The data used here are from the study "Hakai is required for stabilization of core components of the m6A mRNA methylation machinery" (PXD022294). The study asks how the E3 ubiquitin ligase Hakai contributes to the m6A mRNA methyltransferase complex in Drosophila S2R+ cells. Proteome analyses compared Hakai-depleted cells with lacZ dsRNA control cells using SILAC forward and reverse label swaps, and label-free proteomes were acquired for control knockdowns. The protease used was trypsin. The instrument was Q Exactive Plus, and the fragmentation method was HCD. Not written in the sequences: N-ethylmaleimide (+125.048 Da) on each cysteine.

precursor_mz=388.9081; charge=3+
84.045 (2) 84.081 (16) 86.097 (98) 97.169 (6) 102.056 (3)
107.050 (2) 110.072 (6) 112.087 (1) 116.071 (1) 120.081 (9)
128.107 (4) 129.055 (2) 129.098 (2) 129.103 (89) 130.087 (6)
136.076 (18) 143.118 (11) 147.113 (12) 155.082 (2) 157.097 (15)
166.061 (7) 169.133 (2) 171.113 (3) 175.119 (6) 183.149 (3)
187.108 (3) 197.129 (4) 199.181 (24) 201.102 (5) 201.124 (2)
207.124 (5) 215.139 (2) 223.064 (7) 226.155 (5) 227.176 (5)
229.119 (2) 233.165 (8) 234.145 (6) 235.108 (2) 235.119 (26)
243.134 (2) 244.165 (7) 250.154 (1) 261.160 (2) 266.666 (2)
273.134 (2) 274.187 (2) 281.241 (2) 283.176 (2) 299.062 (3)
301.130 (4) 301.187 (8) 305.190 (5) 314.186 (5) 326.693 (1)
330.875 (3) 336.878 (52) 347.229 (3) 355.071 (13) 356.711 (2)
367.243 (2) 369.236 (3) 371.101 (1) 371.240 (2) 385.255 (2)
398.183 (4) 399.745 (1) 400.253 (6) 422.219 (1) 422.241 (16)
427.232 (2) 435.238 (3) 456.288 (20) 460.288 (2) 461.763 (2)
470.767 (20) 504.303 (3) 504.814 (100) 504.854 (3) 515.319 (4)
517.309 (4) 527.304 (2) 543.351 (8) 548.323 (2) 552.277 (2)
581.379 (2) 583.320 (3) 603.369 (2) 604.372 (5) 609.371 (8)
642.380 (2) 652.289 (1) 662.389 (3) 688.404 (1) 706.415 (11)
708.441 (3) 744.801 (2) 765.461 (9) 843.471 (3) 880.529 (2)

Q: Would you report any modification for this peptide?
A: Nope.

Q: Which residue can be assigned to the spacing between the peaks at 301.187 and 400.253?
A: The gap is 99.066, which matches valine (V), residue mass 99.068.

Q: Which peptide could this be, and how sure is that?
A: GVPLRLEVGPK (prob. 0.99)

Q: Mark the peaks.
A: imm E-18 (84.045); imm K-17 (84.081); imm L/I (86.097); imm E (102.056); imm R-17 (112.087); a(2) (129.103); y(1)-17 (130.087); y(1) (147.113); int GP (155.082); b(2) (157.097); int VP-28 (169.133); int VP (197.129); int EV-28 (201.124); int LE-28 (215.139); a(3) (226.155); int EV (229.119); int LE (243.134); y(2) (244.165); y(3)-18 (283.176); y(3) (301.187); y(9)^3 (336.878); int PLR (367.243); y(7)^2 (399.745); y(4) (400.253); y(8)^2 (456.288); y(9)^2 (504.814); int PLRLE (609.371); y(6) (642.380); int PLRLEV (708.441); b(7) (765.461)